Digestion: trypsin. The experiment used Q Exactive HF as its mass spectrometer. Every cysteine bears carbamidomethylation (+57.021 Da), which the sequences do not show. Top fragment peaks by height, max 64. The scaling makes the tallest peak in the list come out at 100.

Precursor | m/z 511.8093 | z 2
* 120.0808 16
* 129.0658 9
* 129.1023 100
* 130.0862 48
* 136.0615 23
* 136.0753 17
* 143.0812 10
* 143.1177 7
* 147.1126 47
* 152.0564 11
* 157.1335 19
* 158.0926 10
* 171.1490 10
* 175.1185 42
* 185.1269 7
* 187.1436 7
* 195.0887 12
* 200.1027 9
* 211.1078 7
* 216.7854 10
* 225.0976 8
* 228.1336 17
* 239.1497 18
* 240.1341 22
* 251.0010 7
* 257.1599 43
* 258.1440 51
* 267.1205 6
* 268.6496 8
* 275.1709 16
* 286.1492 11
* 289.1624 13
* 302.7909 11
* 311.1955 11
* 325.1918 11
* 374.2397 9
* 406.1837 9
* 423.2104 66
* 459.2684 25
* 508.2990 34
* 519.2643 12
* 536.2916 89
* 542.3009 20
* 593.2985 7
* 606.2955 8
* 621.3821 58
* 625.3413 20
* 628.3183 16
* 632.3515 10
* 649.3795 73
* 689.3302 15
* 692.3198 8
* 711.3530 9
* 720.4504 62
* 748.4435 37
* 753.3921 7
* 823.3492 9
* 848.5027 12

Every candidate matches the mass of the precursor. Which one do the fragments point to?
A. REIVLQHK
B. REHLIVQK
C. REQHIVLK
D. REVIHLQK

Option B. Matches (b and y ions) = 2 for A, 10 for B, 2 for C and 4 for D.

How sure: firm
Peaks accounted for:
129.10	y1-H2O+
130.09	y1-NH3+
147.11	y1+
228.13	int(VQ)
257.16	y2-H2O+
258.14	y2-NH3+
268.65	b4++
275.17	y2+
286.15	b2+
325.19	b5++
374.24	y3+
406.18	b3-NH3+
423.21	b3+
508.30	a4+
519.26	b4-NH3+
536.29	b4+
621.38	a5+
632.35	b5-NH3+
649.38	b5+
720.45	a6+
748.44	b6+
848.50	y7-H2O+